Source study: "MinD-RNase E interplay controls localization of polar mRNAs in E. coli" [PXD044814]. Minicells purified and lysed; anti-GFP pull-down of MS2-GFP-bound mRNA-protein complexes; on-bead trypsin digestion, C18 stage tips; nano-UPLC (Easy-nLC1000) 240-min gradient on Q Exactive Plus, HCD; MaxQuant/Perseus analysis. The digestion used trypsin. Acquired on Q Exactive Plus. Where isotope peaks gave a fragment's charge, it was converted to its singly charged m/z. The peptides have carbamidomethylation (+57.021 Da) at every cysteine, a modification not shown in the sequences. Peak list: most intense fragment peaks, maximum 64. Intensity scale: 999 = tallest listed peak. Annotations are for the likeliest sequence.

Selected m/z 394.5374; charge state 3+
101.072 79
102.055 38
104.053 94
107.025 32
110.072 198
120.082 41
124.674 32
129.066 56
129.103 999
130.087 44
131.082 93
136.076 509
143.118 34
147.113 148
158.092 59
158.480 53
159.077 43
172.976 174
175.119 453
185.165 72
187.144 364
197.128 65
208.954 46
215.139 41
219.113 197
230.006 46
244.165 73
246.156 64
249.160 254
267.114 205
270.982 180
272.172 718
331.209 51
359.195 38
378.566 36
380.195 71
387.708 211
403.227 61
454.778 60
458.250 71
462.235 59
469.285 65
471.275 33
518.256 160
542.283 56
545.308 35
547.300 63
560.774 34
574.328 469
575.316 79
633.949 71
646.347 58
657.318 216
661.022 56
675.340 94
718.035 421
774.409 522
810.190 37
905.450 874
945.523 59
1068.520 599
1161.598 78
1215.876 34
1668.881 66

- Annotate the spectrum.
  y1 +R	175.12
y3 +VE	403.23
y4 +D	518.26
y5 +K	646.35
y6(2+) +A	359.20
y7 +G	774.41
y7(2+)	387.71
y8 +M	905.45
y9 +Y	1068.52
y1-NH3	158.09
a2	249.16
a3	380.20
Imm-E	102.06
Imm-M	104.05
Imm-Y	136.08

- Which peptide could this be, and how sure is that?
  IYMGAKDVER (confidence 99%)

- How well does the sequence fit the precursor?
  m/z calculated: 394.5376. Resulting error: -0.6 ppm.

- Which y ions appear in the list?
  y1, y3, y4, y5, y6, y7, y8 and y9.

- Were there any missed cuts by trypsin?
  Total missed: 1 (after K6).

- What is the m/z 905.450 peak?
  That peak, m/z 905.450, is y8: the last 8 residues (MGAKDVER), charge 1+.